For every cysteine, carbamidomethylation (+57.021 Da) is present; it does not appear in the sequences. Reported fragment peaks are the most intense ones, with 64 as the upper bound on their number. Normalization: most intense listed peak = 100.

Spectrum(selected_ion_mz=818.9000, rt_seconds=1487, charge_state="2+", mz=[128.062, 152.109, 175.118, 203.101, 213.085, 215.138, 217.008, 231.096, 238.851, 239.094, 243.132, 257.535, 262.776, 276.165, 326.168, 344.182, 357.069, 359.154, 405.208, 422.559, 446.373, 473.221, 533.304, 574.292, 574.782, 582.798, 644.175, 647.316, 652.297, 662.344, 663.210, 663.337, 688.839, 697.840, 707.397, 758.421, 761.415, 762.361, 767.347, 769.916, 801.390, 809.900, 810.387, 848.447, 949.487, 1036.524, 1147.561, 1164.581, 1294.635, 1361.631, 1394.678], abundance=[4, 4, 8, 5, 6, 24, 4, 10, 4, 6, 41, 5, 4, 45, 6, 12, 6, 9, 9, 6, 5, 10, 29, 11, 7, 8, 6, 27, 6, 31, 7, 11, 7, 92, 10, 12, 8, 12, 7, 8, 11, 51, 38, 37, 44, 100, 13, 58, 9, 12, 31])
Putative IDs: {"IETEQSTSVEKEKE": "very strong, 99%"}
PTMs: none
Share of listed intensity explained: 76%
Cleavages seen: 12 of 13
Organism: Homo sapiens
Fragment assignments: a2+ = 215.138, b2+ = 243.132, b3-H2O+ = 326.168, b3+ = 344.182, y3+ = 405.208, b4+ = 473.221, y4+ = 533.304, y10-NH3++ = 574.292, y10++ = 582.798, y11++ = 647.316, y5+ = 662.344, y12-H2O++ = 688.839, y12++ = 697.840, y6+ = 761.415, y13++ = 762.361, p-H2O++ = 809.900, p-NH3++ = 810.387, y7+ = 848.447, y8+ = 949.487, y9+ = 1036.524, y10-NH3+ = 1147.561, y10+ = 1164.581, b12+ = 1361.631, y12+ = 1394.678

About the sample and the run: Sample from Homo sapiens. Ion dissociation was performed by HCD.